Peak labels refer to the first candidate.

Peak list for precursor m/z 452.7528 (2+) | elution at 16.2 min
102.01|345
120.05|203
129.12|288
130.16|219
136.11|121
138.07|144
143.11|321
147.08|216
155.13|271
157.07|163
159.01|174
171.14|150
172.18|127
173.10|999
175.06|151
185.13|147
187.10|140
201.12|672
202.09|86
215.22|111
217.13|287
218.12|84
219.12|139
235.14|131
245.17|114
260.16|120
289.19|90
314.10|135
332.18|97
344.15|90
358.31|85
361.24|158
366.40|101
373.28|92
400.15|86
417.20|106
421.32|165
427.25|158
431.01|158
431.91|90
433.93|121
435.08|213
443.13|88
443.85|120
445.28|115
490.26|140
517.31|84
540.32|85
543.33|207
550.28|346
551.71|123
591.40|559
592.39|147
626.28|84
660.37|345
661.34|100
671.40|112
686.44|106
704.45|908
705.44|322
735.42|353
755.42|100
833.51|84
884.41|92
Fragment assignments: 173.10 a2+, 704.45 y6+, 201.12 b2+, 591.40 y5+, 705.44 y6+ iso1, 129.12 y1-H2O+, 147.08 y1+, 361.24 y3+, 592.39 y5+ iso1, 490.26 y4+, 314.10 b3+, 443.85 precursor-H2O++, 260.16 y2+, 686.44 y6-H2O+, 833.51 y7+
Possible sequences:
* AELTETIK - confident
Precursor error: -0.3 ppm | Explained intensity: 40% | Protein match: Nuclease SbcCD subunit C (Ccel_0052, B8I3W3) | Taxon: Ruminiclostridium cellulolyticum | Measured neutral mass: 903.491 Da

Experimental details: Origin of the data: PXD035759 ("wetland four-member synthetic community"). Experimental condition: organism: Ruminiclostridium cellulolyticum + Desulfovibrio vulgaris + Methanospirillum hungatei + Methanosaeta concilii; strain: H10 + Hildenborough + JF-1 + GP6; material: cells (quad-culture cell pellet); medium: modified VM medium with 10 g/L cellulose. The protease used was trypsin. Setup: LTQ Orbitrap Elite, HCD. Fragment masses are of low resolution, good to about 0.5 m/z.